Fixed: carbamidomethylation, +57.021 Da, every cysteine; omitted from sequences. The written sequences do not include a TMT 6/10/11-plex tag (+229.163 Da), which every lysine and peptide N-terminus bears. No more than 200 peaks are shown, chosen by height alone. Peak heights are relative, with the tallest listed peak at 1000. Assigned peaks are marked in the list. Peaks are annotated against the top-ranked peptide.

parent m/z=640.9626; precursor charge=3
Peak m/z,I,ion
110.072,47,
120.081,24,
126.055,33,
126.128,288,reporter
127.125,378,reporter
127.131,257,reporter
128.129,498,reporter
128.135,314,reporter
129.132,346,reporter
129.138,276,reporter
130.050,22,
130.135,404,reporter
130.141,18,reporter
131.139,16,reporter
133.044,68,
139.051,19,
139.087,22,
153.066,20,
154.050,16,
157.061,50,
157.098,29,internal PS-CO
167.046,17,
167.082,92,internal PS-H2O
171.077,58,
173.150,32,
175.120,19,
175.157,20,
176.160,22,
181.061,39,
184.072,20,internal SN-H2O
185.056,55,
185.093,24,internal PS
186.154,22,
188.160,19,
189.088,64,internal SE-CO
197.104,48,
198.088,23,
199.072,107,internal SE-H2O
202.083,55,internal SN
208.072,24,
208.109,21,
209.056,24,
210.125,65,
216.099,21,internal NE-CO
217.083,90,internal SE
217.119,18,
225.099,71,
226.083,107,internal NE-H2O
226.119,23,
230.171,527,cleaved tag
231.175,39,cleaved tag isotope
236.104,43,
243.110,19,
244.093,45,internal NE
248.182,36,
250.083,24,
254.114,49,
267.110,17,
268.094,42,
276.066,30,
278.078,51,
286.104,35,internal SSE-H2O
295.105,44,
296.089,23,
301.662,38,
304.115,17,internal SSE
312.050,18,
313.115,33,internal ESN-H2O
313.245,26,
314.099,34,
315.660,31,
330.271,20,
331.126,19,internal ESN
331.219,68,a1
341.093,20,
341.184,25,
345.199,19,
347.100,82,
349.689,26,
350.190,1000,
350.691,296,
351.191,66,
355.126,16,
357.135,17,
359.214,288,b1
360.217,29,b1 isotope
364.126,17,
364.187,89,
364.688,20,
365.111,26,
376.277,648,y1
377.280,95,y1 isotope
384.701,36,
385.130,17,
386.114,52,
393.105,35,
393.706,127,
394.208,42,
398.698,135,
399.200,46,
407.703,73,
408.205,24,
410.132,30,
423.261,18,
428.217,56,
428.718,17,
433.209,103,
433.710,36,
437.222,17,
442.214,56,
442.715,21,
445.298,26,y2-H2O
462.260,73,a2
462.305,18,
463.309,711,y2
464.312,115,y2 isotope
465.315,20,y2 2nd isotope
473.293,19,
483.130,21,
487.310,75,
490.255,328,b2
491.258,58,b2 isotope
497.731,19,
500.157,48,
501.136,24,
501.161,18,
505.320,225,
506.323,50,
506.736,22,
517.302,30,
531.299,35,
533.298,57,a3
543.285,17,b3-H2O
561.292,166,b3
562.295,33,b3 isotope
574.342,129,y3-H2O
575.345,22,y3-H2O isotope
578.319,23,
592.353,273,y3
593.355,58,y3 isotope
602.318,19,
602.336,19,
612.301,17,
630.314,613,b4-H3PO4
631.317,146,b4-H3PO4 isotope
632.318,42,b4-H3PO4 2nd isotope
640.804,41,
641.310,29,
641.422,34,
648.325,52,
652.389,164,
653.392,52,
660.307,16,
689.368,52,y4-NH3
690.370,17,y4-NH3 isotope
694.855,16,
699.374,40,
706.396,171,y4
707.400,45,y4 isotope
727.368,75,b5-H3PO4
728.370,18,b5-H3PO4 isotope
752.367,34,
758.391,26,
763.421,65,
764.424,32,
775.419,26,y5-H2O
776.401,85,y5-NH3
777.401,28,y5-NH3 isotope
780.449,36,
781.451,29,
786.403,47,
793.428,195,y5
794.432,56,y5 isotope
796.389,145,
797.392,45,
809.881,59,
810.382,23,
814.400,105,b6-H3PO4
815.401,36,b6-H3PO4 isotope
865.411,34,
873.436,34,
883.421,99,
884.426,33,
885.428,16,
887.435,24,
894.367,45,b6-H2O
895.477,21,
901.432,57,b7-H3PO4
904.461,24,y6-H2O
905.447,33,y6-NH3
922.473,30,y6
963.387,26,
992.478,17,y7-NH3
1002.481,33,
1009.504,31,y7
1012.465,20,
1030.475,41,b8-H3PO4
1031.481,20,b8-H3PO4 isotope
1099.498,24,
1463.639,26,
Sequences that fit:
* EMAS[Phospho]PSSESNESK [very strong]
Molecular formula: C69[13C]8H128N17[15N]2O33PS | Calculated monoisotopic mass: 1919.8589 Da | Share of listed intensity explained: 60% | Backbone bonds with an ion: 10 of 12 | From protein: SEC23-interacting protein (Sec23ip, Q6NZC7) | Location: 732-744 | Protein's organism: Mus musculus | Order not shown by the fragments: S4-S6

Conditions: Species: Mus musculus. Experimental condition: strain: C57BL/6J; material: pancreatic islets.